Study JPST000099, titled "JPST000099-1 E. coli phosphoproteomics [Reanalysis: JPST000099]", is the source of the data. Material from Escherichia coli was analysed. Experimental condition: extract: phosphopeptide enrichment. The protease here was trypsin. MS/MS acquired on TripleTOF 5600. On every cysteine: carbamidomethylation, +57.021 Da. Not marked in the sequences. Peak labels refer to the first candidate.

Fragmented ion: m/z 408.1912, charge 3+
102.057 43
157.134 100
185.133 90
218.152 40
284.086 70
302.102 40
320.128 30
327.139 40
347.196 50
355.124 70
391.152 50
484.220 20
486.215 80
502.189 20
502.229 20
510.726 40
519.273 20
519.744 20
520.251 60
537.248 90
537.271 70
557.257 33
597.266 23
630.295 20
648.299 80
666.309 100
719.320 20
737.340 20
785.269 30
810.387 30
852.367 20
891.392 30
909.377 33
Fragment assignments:
218.15  y2+ +AK
347.20  y3+ +E
537.27  y4+ +W[Trp->Kynurenin]
666.31  y5+ +E
737.34  y6+ +A
852.37  y7+ +D
486.22  b5+
557.26  b6+ +A
648.30  y5-H2O+
891.39  y8-H2O+
510.73  y9-H2O++
157.13  a2+
Top candidate: ALEGDAEW[Trp->Kynurenin]EAK
How sure: 90%
Mods: oxidation to kynurenine on W8; Calculated mass: 1221.5513 Da; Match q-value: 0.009; Protein: Elongation factor Tu (tufA, P0A6N3); Protein's organism: Escherichia coli; Neutral mass: 1221.552 Da; Order not shown by the fragments: A1-G4, A10-K11